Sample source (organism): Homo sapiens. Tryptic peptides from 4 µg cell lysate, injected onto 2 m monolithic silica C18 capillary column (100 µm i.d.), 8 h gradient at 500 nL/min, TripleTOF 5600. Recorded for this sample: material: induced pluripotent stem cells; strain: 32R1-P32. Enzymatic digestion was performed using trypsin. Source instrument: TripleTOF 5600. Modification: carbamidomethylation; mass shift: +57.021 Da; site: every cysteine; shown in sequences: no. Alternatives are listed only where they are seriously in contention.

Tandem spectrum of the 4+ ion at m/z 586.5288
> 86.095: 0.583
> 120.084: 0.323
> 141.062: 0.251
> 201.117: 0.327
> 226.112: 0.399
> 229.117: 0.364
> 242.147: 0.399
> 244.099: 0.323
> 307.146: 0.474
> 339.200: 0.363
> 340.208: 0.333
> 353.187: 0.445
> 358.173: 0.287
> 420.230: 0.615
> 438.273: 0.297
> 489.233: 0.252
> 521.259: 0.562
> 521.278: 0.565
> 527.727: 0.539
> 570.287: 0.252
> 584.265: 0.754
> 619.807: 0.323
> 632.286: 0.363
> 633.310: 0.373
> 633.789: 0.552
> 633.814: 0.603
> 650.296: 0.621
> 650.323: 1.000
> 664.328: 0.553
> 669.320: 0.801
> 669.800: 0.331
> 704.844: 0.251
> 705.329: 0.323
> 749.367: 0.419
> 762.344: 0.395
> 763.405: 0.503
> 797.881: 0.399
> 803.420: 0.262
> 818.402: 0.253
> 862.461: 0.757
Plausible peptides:
* ADPECCSILHGLVAAVETLCK, 90%
Molecular formula: C98H163N27O33S3; Share of listed intensity explained: 20%; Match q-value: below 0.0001; Species: Homo sapiens; Measured neutral mass: 2342.086 Da; Residues the ladder does not order: A1-A15, C20-K21
Annotated peaks: 307.15 y2 +CK, 420.23 y3 +L, 521.28 y4 +T, 650.32 y5 +E, 797.88 b15++, 86.10 Imm-L/I